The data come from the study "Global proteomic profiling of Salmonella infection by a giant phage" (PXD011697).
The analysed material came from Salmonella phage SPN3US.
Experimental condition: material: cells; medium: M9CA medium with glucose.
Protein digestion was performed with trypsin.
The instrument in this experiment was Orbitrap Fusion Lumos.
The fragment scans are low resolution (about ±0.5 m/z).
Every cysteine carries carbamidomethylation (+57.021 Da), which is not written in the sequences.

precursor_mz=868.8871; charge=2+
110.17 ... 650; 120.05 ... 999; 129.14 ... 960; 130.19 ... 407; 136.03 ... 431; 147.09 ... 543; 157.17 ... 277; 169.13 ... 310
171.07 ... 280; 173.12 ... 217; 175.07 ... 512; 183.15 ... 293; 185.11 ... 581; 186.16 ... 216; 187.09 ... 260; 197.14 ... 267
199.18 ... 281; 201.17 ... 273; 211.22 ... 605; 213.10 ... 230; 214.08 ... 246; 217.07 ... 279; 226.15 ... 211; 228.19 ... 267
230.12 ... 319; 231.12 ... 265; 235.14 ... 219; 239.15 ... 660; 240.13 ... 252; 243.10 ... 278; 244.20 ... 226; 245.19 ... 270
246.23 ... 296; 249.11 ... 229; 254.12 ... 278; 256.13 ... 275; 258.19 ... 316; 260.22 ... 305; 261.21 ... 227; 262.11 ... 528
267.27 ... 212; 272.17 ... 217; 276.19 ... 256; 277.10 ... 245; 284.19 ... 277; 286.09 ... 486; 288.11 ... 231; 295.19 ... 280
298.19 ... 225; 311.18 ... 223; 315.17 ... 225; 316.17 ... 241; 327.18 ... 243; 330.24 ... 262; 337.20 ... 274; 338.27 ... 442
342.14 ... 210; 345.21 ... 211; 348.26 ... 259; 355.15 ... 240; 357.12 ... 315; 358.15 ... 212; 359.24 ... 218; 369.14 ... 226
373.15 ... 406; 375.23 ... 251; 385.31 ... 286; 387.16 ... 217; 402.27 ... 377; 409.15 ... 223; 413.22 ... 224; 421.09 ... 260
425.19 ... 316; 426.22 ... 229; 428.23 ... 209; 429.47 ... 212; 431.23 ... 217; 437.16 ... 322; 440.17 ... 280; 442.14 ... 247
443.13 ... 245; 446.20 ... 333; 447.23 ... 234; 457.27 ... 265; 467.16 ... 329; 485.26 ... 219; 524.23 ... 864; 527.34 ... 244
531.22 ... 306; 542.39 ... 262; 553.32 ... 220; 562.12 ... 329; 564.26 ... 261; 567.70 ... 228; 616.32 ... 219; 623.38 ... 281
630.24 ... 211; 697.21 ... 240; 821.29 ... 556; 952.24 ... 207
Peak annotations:
y1 +K	147.09
y2 +I	260.22
y3 +D	375.23
y4 +A	446.20
y7 +PYD	821.29
b2 +FN	262.11
b3 +Y	425.19
y1-H2O	129.14
y2-NH3	243.10
y4-H2O	428.23
b5-NH3	564.26
Imm-Y	136.03
ID: FNYGVGM[Oxidation]MPYDADIK
Probability correct: 75%
Alternative assignments: FNYGVGMM[Oxidation]PYDADIK, 25%
Neutral mass: 1735.760 Da